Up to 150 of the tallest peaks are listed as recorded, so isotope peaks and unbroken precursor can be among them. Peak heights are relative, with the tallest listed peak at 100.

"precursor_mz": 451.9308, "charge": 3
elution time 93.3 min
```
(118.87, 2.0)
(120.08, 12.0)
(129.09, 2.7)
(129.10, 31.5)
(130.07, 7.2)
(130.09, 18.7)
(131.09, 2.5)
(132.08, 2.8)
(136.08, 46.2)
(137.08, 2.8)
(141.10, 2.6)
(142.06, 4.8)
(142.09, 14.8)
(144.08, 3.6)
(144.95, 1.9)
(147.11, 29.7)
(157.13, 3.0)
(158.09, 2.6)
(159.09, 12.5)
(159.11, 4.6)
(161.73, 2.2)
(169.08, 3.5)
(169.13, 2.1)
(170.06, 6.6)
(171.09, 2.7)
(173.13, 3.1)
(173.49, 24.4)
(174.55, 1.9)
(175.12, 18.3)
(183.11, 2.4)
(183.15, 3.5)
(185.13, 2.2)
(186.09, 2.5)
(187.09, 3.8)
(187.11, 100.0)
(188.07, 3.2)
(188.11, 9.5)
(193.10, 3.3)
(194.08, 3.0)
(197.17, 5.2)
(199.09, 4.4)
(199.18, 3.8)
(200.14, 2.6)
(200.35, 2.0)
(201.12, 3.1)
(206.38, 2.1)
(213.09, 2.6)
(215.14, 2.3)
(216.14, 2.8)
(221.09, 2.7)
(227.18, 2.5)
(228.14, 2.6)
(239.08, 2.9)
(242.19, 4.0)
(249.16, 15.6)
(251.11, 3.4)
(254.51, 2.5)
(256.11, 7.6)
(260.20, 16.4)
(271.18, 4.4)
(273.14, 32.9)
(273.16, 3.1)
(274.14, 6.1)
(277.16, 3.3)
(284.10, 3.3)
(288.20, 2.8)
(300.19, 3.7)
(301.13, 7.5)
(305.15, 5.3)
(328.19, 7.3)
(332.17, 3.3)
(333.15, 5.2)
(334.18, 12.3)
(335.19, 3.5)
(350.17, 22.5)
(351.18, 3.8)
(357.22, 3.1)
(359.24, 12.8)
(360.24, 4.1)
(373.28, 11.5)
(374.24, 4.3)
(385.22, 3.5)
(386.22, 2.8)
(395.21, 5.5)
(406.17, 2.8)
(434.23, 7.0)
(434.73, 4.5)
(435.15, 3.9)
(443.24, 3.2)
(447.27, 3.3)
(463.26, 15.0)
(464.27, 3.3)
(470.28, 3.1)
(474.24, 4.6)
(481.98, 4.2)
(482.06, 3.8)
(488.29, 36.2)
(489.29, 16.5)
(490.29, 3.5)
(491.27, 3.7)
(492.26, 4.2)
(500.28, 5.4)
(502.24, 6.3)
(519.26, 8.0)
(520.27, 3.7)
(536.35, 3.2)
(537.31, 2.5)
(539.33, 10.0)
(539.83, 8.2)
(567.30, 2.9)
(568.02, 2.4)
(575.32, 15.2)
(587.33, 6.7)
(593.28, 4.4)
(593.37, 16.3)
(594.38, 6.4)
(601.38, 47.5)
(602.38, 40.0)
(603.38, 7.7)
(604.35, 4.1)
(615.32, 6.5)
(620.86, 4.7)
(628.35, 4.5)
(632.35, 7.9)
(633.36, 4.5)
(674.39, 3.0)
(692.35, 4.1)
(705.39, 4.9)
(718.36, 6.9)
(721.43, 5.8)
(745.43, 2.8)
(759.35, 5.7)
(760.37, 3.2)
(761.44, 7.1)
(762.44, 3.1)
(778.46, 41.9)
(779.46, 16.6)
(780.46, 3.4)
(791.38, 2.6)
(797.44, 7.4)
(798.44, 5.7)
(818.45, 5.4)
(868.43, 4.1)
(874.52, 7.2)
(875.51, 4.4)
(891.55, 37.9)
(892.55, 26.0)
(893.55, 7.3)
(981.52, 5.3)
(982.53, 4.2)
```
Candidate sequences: {"IYK[+58.0055]IGQGYLIK": "75%", "something unlisted": "25%"}
Measured neutral mass: 1352.771 Da
Peak assignments:
129.10 y1-H2O
130.09 y1-NH3
131.09 y1-NH3 isotope
136.08 imm. Y
137.08 imm. Y isotope
147.11 y1
242.19 y2-H2O
249.16 a2
260.20 y2
277.16 b2
334.18 int. GYL
335.19 int. GYL isotope
357.22 int. K[+58.0055]IG
373.28 y3
447.27 int. GYLI
463.26 b3
491.27 b8 2+
536.35 y4
539.33 y9 2+
539.83 y9 2+ isotope
593.37 y5
594.38 y5 isotope
604.35 b10 2+
620.86 y10 2+
721.43 y6
761.44 b6
762.44 b6 isotope
778.46 y7
779.46 y7 isotope
780.46 y7 2nd isotope
818.45 b7
874.52 y8-NH3
891.55 y8
892.55 y8 isotope
893.55 y8 2nd isotope
981.52 b8
982.53 b8 isotope

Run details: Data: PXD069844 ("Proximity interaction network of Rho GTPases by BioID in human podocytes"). Sample organism: Homo sapiens. Sample conditions: material: immortalized podocytes, streptavidin pulldown; treatment: BioID bait Rac1; genotype: nucleotide-free mutant. Protein cleavage by trypsin. Note that the instrument was Orbitrap Fusion.